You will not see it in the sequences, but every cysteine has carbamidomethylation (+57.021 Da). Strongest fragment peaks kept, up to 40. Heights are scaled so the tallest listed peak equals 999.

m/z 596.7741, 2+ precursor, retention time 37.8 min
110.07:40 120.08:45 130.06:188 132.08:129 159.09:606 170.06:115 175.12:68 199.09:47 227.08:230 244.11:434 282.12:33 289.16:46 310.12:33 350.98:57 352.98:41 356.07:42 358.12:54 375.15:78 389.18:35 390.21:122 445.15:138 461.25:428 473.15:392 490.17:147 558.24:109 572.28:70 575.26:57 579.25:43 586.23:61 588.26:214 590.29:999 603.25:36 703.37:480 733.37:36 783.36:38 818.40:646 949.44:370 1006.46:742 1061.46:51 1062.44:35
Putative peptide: WGMDIEATNR
Confidence: 0.99
Alternative assignments: none in contention
PTMs: none; Theoretical neutral mass: 1191.5343 Da; Precursor error: -0.5 ppm; Share of listed intensity explained: 74%; Backbone bonds with an ion: 9 of 9; Protein: Ankyrin repeat domain-containing protein 16 (ANKRD16, Q6P6B7); Protein's organism: Homo sapiens; Neutral mass: 1191.534 Da; Order taken from the database: none
Ion assignments: 590.29: y5 | 1006.46: y9 | 818.40: y7 | 159.09: Imm-W | 703.37: y6 | 244.11: b2 | 461.25: y4 | 949.44: y8 | 588.26: prec-17^2+ | 490.17: b4 | 390.21: y3 | 375.15: b3 | 572.28: y5-18 | 175.12: y1 | 575.26: a5 | 289.16: y2 | 603.25: b5

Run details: Organism(s): Homo sapiens. Fragmented using HCD.